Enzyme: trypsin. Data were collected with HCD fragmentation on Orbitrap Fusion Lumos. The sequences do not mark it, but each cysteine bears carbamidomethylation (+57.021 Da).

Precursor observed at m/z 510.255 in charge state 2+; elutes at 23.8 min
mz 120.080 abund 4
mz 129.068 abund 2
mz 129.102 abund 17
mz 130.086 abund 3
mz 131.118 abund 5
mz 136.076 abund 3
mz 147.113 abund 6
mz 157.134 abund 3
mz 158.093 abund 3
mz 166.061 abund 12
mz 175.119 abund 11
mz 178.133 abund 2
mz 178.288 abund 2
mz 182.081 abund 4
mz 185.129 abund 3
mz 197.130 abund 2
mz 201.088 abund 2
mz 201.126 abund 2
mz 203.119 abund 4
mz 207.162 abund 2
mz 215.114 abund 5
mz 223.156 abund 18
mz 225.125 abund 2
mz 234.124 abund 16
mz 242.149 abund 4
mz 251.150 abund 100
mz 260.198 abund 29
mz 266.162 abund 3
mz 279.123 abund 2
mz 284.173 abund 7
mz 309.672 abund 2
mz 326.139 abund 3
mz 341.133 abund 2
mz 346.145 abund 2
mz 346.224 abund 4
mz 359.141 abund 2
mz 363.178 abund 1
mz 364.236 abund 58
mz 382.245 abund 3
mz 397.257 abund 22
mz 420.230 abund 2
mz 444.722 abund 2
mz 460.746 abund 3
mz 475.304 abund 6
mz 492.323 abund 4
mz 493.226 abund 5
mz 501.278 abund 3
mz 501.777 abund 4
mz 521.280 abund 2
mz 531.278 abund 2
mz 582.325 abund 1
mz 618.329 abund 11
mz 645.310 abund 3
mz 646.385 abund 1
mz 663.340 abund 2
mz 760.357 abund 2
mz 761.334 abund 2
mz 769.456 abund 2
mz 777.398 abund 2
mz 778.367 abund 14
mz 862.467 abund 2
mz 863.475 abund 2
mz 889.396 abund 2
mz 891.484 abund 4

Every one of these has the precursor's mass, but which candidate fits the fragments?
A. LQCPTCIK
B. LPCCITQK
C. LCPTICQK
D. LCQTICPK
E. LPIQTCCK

It's A: LQCPTCIK. Matching the b and y ions to the spectrum gives 8 for A, 1 for B, 1 for C, 3 for D and 1 for E.

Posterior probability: 99%
What each peak is:
129.102  y1-H2O
130.086  y1-NH3
147.113  y1
225.125  b2-NH3
242.149  b2
260.198  y2
309.672  y5++
420.230  y3
521.280  y4
618.329  y5
760.357  y6-H2O
761.334  y6-NH3
778.367  y6
889.396  y7-NH3